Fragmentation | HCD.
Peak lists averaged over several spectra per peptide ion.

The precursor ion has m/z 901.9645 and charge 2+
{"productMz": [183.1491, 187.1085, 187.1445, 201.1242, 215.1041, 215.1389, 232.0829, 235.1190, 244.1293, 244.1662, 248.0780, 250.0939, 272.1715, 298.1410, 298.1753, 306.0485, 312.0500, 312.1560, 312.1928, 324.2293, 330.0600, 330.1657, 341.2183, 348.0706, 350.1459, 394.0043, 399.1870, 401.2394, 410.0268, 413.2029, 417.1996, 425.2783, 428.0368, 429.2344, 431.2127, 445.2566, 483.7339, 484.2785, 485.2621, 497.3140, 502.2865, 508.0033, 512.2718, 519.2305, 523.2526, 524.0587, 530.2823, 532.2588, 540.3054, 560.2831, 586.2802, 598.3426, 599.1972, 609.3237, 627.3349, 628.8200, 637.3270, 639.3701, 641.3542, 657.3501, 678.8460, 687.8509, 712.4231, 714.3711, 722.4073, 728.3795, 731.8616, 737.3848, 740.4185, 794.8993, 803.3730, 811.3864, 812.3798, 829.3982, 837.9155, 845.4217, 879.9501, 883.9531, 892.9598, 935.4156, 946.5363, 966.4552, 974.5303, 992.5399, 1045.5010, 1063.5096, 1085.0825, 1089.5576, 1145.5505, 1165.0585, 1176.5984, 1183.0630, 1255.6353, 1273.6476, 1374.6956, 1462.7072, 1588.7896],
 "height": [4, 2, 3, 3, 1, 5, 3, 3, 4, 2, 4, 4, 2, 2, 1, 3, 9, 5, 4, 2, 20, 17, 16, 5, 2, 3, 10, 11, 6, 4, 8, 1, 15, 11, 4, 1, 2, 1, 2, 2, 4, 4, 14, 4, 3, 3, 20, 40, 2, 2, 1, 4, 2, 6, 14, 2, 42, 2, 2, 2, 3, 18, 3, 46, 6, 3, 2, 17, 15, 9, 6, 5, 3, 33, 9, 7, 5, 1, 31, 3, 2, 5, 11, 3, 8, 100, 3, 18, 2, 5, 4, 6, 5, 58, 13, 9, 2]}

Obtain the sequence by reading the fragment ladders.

Precursor: m/z 901.9645; charge: 2+; neutral mass: 1801.914 Da.

y series, read from the C-terminus, starting from water plus a proton (19.018):
y2 244.1662: +225.1484 = maybe K + P; order not shown
y3 341.2183: +97.0521 = P
y4 497.3140: +156.0957 = R
y? 657.3501: +160.0361 = maybe C + G; order not shown
y? 714.3711: +57.0210 = G
y? 829.3982: +115.0271 = perhaps D
y? 966.4552: +137.0570 = H
y? 1063.5096: +97.0544 = P
y? 1176.5984: +113.0888 = L/I
y? 1273.6476: +97.0492 = P
y? 1374.6956: +101.0480 = T
y? 1588.7896: +214.0940 = maybe D + V; order not shown
From the last y ion up to MH+: 214.13 = maybe L/I + T; order not shown

Series: b; read from: N-terminus; start: a proton (1.007):
b2 215.1389: +214.1316 = maybe L/I + T; order not shown
b3 330.1657: +115.0268 = D
b4 429.2344: +99.0687 = V
b5 530.2823: +101.0479 = T
b6 627.3349: +97.0526 = P
b7 740.4185: +113.0836 = L/I
b9 974.5303: +234.1118 = maybe A + Y, or F + S, or H + P; order not shown
b10 1089.5576: +115.0273 = perhaps D
b? 1462.7072: +373.1496 = unidentified residues
Step from the final b ion to the whole peptide (MH+ - H2O): 322.20 = unidentified residues

From these steps alone: (214.1316 Da)DVTPLPH(115.0273 Da)G(160.0361 Da)RP(225.1484 Da). I and L are not distinguished.

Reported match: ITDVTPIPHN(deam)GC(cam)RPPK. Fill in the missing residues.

The gap of 214.1316 is IT, calculated 214.132.
The gap of 115.0273 is N(deam), calculated 115.027.
The gap of 160.0361 is C(cam), calculated 160.031.
The gap of 225.1484 is PK, calculated 225.148.
Whole peptide: calculated 1801.915 Da, measured 1801.914.

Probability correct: 99%
Ion assignments: int(DV-CO) (187.1085) | a2 (187.1445) | int(VT) (201.1242) | int(DV) (215.1041) | b2 (215.1389) | int(PH) (235.1190) | y2 (244.1662) | int(VTP) (298.1753) | b3-H2O (312.1560) | int(TPI) (312.1928) | b3 (330.1657) | y3 (341.2183) | int(PHN(deam)) (350.1459) | a4 (401.2394) | int(DVTP) (413.2029) | int(TDVT) (417.1996) | b4 (429.2344) | int(PIPH) (445.2566) | y8²⁺ (483.7339) | y4 (497.3140) | a5 (502.2865) | b5-H2O (512.2718) | b5 (530.2823) | y9²⁺ (532.2588) | int(PIPHN(deam)) (560.2831) | b6-H2O (609.3237) | b6 (627.3349) | y11-NH3²⁺ (628.8200) | y11²⁺ (637.3270) | y5 (657.3501) | y12-H2O²⁺ (678.8460) | y12²⁺ (687.8509) | a7 (712.4231) | y6 (714.3711) | b7-H2O (722.4073) | y13-H2O²⁺ (728.3795) | b13²⁺ (731.8616) | y13²⁺ (737.3848) | b7 (740.4185) | y14²⁺ (794.8993) | y7-NH3 (812.3798) | y7 (829.3982) | y15²⁺ (845.4217) | precursor-H2O²⁺ (892.9598) | a9 (946.5363) | y8 (966.4552) | b9 (974.5303) | y9 (1063.5096) | b10 (1089.5576) | y10 (1176.5984) | y11 (1273.6476) | y12 (1374.6956) | b13 (1462.7072) | y14 (1588.7896)